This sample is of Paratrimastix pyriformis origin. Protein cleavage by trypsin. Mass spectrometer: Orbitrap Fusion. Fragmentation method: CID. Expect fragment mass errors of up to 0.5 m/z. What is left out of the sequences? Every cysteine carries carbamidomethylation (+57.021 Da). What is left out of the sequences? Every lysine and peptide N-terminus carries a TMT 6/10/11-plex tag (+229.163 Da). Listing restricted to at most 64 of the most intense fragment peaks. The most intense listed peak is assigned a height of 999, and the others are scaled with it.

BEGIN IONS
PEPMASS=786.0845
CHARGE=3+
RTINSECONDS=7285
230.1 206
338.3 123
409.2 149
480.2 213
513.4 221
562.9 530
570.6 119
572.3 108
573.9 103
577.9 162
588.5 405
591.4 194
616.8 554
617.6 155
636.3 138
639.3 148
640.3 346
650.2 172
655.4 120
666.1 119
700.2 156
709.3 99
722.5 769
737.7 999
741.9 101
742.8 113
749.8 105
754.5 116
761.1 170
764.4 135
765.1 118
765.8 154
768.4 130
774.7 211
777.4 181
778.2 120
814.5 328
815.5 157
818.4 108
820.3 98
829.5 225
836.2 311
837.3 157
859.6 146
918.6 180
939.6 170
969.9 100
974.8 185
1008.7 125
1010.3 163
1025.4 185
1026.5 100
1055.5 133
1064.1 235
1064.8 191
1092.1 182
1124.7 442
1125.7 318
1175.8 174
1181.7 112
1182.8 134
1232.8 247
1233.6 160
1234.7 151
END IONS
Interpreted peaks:
  338.3 y2
  409.2 y3
  480.2 y4
  562.9 b8(2+)
  570.6 b3
  588.5 y11(2+)
  616.8 y12(2+)
  640.3 b10(2+)
  761.1 b12(2+)
  814.5 b5
  815.5 b5 isotope
  818.4 y8-H2O
  829.5 y16(2+)
  836.2 y8
  837.3 y8 isotope
  974.8 b17(2+)
  1010.3 b18(2+)
  1025.4 b7
  1026.5 b7 isotope
  1124.7 b8
  1125.7 b8 isotope
  1175.8 y11
  1181.7 b9
  1232.8 y12
  1233.6 y12 isotope
Sequence: QVLEDPNVGPLEGEGLAAYR
P(correct): 0.99
Modified residues: only the fixed ones
Molecular formula: C101[13C]4H167N26[15N]O34
Theoretical neutral mass: 2355.2273 Da
Share of listed intensity explained: 45%
Backbone bonds with an ion: 11 of 19
From protein: Divalent Anion:Na+ Symporter (PAPYR_10661, A0ABQ8UB76)
Position in protein: 326-345
Protein's organism: Paratrimastix pyriformis
Measured neutral mass: 2355.232 Da
Order not shown by the fragments: Q1-L3, P6-N7, L11-E12, G13-L16, Y19-R20